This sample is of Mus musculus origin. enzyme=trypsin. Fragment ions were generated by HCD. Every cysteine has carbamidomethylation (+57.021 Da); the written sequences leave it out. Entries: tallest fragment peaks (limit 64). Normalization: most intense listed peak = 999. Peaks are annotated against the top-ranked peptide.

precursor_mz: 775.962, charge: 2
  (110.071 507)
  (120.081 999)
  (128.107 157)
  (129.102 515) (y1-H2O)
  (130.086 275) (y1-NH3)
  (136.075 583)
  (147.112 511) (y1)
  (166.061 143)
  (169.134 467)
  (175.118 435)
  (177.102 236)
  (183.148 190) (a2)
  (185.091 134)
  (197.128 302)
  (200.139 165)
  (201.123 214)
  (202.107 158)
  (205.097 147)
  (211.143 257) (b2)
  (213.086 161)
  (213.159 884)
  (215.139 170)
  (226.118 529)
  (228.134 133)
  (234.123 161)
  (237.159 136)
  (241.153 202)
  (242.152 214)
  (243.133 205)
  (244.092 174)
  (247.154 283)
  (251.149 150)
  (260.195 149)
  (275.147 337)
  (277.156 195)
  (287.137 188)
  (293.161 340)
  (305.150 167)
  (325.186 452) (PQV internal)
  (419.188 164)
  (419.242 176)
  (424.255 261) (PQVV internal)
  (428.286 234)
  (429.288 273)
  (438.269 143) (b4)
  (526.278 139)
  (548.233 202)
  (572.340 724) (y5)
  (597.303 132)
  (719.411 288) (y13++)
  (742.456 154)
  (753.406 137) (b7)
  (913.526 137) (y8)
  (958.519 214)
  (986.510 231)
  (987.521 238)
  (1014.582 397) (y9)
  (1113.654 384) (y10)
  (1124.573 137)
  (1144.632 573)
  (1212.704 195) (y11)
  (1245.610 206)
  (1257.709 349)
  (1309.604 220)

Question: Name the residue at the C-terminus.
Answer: The residue is lysine (K).

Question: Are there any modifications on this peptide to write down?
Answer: Modifications to report: none.

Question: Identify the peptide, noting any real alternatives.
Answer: IPQVVTDLLPSLQK, 98%

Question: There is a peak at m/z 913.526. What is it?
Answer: That peak, m/z 913.526, is y8: the last 8 residues (DLLPSLQK), charge 1+.

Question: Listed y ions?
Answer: y1, y5, y8, y9, y10, y11 and y13.

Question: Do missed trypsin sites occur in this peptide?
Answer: Zero.

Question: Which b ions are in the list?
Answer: b2, b4 and b7.